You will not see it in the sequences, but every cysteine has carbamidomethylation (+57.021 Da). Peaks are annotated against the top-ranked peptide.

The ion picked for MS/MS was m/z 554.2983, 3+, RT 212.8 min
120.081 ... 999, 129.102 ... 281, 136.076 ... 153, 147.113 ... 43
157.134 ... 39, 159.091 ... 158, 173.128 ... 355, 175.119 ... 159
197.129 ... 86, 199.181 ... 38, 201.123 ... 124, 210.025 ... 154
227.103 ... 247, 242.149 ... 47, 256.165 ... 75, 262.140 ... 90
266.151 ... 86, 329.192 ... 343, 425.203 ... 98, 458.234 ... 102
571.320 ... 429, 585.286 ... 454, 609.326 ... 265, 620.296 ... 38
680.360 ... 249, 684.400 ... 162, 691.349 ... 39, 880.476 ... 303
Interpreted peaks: 129.102: y1-H2O, 136.076: immonium Y, 147.113: y1, 242.149: b2, 256.165: int LAA, 262.140: y2, 425.203: y3, 585.286: b5, 609.326: y5, 680.360: y6, 880.476: y8
First choice: QLDDLPVSLAALYDK
Posterior probability: 0.99
Mods: none; Calculated monoisotopic mass: 1659.8720 Da; Precursor mass error: +0.7 ppm; Intensity explained: 37%; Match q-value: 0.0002; Protein: Transposase (PP_1865, Q877V8); Position in protein: 57-71; Order not fixed by the main ion series: Q1-L2, D3-L5, P6-V7, S8-L9, A11-L12

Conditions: The biological source of the sample is Pseudomonas putida KT2440. Experimental condition: strain: PaW85 (KT2440 isogenic); material: whole cells; genotype: wild type; medium: M9 glucose + casamino acids; time: mid-log phase. The protease used was trypsin. The mass spectrometer was LTQ Orbitrap XL.